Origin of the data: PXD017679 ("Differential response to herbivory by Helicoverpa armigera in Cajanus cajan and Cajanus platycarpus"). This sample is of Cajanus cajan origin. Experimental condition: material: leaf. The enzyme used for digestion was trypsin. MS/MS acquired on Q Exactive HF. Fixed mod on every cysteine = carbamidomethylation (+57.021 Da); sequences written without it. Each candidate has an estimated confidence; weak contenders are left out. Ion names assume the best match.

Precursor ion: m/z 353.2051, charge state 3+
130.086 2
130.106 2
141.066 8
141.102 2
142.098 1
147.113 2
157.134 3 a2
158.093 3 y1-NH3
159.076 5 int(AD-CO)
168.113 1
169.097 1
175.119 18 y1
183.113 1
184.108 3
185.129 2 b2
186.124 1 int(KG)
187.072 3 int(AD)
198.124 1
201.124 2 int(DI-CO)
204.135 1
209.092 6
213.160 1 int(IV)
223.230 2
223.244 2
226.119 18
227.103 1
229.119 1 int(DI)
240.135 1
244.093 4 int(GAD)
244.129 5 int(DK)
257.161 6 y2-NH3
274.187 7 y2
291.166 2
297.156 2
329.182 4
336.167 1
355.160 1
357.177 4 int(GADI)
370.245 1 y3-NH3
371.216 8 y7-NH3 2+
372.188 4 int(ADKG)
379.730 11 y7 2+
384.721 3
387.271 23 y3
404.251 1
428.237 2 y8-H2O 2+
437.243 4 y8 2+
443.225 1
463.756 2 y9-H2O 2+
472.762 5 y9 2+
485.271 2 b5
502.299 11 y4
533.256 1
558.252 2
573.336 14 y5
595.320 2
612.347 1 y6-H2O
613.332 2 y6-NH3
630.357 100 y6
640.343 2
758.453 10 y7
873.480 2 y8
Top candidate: IADKGADIVR, 0.99
Mods: none | Error: +0.7 ppm | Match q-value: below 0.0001 | Protein match: 4-hydroxy-3-methylbut-2-en-1-yl diphosphate synthase (ferredoxin), chloroplastic (KK1_038311, A0A151RCK5) | Location: 126-135 | Protein's organism: Cajanus cajan | Observed mass: 1056.593 Da | Order not fixed by the main ion series: none